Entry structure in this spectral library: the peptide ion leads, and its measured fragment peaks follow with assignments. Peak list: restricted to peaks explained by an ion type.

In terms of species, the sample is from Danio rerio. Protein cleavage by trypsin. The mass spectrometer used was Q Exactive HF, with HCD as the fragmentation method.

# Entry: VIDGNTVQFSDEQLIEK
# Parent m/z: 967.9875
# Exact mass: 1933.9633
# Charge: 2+
      M/Z rel. int.       ion
  120.081        17    imm(F)
  129.103        15  y(1)-H2O
  130.086        15  y(1)-NH3
  147.113        23      y(1)
  185.166        61      a(2)
  201.124        14    int TV
  213.160        29      b(2)
  228.136        15    int VQ
  258.146        14  y(2)-H2O
  273.119        15   int GNT
  276.156        22      y(2)
  287.099        14   int DGN
  389.242        27      y(3)
  502.325        33      y(4)
  582.286        19  b(6)-H2O
  600.293        17      b(6)
  682.341        16  b(7)-NH3
  759.427        16      y(6)
  961.488        69      y(8)
 1108.558        70      y(9)
 1218.584        23 y(10)-H2O
 1219.590        57 y(10)-NH3
 1236.606       100     y(10)
 1335.678        59     y(11)
 1722.802        17     y(15)
Confidence: 99%

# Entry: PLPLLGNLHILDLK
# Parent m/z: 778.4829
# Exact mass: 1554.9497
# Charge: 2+
      M/Z rel. int.       ion
  110.072        27    imm(H)
  129.103        37  y(1)-H2O
  130.087        11  y(1)-NH3
  143.119         6 int LG-CO
  147.113        33      y(1)
  171.115         6    int LG
  183.150       100      a(2)
  199.181         7 int LL-CO
  201.124         6 int LD-CO
  211.145        64      b(2)
  227.177         6    int LL
  228.135         4    int NL
  229.119         5    int LD
  242.187         4  y(2)-H2O
  260.198        39      y(2)
  308.199        10      b(3)
  324.230        12   int LPL
  375.224         7      y(3)
  421.282        12      b(4)
  488.309        11      y(4)
  568.351        15   y(10)²⁺
  601.392         6      y(5)
  624.886         8   y(11)²⁺
  664.904         8 y(12)-NH3²⁺
  673.416        97   y(12)²⁺
  729.963         8   y(13)²⁺
  738.453        13      y(6)
  851.538         6      y(7)
 1022.598        45      y(9)
 1135.686        38     y(10)
 1248.766        10     y(11)
 1345.826        40     y(12)
Confidence: 99%

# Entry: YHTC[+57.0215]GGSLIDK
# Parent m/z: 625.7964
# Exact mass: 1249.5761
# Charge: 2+
      M/Z rel. int.       ion
  110.072        32    imm(H)
  129.103        28  y(1)-H2O
  130.086        14  y(1)-NH3
  136.076        13    imm(Y)
  147.113        27      y(1)
  244.129         7  y(2)-H2O
  262.140        29      y(2)
  273.136        22      a(2)
  301.130       100      b(2)
  375.225         9      y(3)
  402.180        12      b(3)
  535.260        19 y(10)-H2O²⁺
  544.265        33   y(10)²⁺
  616.789        35 prec-H2O²⁺
  689.391         6      y(7)
  745.279         5  b(7)-H2O
  849.411        20      y(8)
  858.364        10  b(8)-H2O
  876.373        12      b(8)
  932.453         9  y(9)-H2O
  950.465        75      y(9)
  971.436         9  b(9)-H2O
 1104.496         5     b(10)
Confidence: 99%